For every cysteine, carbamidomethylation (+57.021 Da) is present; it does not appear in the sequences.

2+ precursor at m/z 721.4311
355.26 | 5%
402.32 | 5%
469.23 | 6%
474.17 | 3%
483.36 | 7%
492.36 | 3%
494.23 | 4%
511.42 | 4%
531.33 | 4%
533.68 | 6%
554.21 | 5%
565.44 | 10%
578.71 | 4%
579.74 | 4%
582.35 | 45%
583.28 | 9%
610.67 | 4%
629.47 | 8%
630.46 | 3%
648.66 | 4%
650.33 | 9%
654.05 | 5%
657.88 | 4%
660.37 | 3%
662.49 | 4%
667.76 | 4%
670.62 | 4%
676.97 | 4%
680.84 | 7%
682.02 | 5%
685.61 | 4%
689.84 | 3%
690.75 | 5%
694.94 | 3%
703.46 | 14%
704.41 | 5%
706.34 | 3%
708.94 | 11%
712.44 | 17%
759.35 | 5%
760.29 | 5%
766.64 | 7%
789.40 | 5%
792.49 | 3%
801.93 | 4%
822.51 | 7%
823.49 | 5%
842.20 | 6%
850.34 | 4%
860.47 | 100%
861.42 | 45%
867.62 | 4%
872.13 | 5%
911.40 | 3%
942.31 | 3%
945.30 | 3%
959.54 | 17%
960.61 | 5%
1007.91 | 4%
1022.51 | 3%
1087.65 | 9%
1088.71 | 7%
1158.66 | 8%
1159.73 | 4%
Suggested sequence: IAVAQVPIGTFLGR
Certainty: 99%
Calculated mass: 1440.8453 Da
Mass error: +1.6 ppm
Explained intensity: 57%
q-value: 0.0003
Protein: FAD/NAD(P)-binding domain-containing protein (KP509_37G010700, A0A8T2Q637)
Protein positions: 317-330
Order not fixed by the main ion series: I1-V3, P7-I8, G9-T10, F11-R14
Marked peaks:
355.26 | 5% "b4"
402.32 | 5% "?"
469.23 | 6% "?"
474.17 | 3% "?"
483.36 | 7% "b5"
492.36 | 3% "y4"
494.23 | 4% "?"
511.42 | 4% "?"
531.33 | 4% "?"
533.68 | 6% "?"
554.21 | 5% "?"
565.44 | 10% "b6-NH3"
578.71 | 4% "?"
579.74 | 4% "?"
582.35 | 45% "b6"
583.28 | 9% "b6 13C"
610.67 | 4% "?"
629.47 | 8% "?"
630.46 | 3% "?"
648.66 | 4% "?"
650.33 | 9% "y6"
654.05 | 5% "?"
657.88 | 4% "?"
660.37 | 3% "?"
662.49 | 4% "?"
667.76 | 4% "?"
670.62 | 4% "?"
676.97 | 4% "?"
680.84 | 7% "?"
682.02 | 5% "?"
685.61 | 4% "?"
689.84 | 3% "?"
690.75 | 5% "?"
694.94 | 3% "?"
703.46 | 14% "?"
704.41 | 5% "?"
706.34 | 3% "?"
708.94 | 11% "?"
712.44 | 17% "parent-H2O++"
759.35 | 5% "?"
760.29 | 5% "?"
766.64 | 7% "?"
789.40 | 5% "?"
792.49 | 3% "b8"
801.93 | 4% "?"
822.51 | 7% "?"
823.49 | 5% "?"
842.20 | 6% "?"
850.34 | 4% "?"
860.47 | 100% "y8"
861.42 | 45% "y8 13C"
867.62 | 4% "?"
872.13 | 5% "?"
911.40 | 3% "?"
942.31 | 3% "?"
945.30 | 3% "?"
959.54 | 17% "y9"
960.61 | 5% "y9 13C"
1007.91 | 4% "?"
1022.51 | 3% "?"
1087.65 | 9% "y10"
1088.71 | 7% "y10 13C"
1158.66 | 8% "y11"
1159.73 | 4% "y11 13C"

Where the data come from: Sample from Ceratopteris richardii. Recorded for this sample: run type: fraction series; material: frond extract; extract: native extract, size exclusion chromatography. Proteolysis: trypsin. MS instrument: Orbitrap Fusion. Fragment masses are of low resolution, good to about 0.5 m/z.